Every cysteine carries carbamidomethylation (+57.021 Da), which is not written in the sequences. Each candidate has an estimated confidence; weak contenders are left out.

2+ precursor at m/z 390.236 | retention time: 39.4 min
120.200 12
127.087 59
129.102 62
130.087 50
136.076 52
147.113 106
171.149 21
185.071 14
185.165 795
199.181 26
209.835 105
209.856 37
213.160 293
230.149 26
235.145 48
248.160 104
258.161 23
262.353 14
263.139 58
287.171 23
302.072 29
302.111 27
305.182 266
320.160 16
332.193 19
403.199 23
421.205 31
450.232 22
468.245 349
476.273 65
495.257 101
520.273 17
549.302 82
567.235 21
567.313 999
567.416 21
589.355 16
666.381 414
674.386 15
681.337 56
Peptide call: IVVYGTK, probability 99%
PTMs: none
Calculated mass: 778.4589 Da
Intensity explained: 84%
Cleavages seen: 6 of 6
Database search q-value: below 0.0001
Protein's organism: Liquorilactobacillus hordei
Residues whose order the peaks leave open: none
Marked peaks:
- y1-18, 129.10
- y1-17, 130.09
- imm. Y, 136.08
- y1, 147.11
- a2, 185.17
- b2, 213.16
- y2-18, 230.15
- internal VY-28, 235.15
- y2, 248.16
- internal VY, 263.14
- y3-18, 287.17
- y3, 305.18
- internal VYG, 320.16
- internal VYGT, 421.21
- y4-18, 450.23
- y4, 468.25
- y5-18, 549.30
- y5, 567.31
- y6, 666.38

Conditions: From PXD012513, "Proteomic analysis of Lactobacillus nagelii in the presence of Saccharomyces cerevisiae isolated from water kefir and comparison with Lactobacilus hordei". Proteins were digested with trypsin. The measurements used Q Exactive HF as the mass spectrometer and HCD for fragmentation.